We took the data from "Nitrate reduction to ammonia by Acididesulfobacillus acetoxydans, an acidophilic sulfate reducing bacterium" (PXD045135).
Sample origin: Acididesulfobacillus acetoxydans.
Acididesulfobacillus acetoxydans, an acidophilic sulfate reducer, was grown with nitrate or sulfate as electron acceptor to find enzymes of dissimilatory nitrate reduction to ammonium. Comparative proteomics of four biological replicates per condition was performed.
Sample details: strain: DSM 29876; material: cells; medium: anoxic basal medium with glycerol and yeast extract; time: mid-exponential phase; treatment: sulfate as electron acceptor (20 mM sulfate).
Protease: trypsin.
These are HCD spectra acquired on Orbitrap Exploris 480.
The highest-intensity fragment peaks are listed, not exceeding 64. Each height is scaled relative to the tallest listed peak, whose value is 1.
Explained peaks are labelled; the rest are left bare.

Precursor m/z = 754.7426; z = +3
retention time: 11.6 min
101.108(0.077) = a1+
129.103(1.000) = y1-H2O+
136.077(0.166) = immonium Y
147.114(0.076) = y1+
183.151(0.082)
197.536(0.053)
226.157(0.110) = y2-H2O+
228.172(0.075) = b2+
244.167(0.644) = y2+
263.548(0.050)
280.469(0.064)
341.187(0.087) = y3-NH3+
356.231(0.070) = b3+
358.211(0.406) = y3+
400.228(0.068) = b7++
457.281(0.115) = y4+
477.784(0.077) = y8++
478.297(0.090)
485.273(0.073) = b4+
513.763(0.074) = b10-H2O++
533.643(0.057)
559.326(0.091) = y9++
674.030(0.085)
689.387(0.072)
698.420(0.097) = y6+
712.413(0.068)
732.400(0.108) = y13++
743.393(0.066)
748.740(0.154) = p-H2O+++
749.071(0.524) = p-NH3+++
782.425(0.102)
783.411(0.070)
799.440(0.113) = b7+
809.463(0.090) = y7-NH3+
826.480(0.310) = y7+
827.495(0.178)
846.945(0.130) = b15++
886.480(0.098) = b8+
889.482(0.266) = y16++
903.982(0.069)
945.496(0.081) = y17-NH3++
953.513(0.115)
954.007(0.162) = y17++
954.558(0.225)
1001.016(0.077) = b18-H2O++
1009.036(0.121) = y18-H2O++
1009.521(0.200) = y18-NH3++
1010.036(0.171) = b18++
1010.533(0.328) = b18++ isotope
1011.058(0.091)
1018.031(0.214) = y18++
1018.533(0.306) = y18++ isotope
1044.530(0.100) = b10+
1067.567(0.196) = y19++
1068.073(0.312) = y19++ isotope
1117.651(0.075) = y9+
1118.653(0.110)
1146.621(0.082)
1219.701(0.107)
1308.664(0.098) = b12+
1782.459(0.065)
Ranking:
1. KVQENTVSSATYKQQIVNPK (0.99)
Mods: none | Chemical formula: C98H164N28O33 | Theoretical neutral mass: 2261.2016 Da | Error: +1.9 ppm | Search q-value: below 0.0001 | Organism: Acididesulfobacillus acetoxydans | Order taken from the database: N5-V7, S9-A10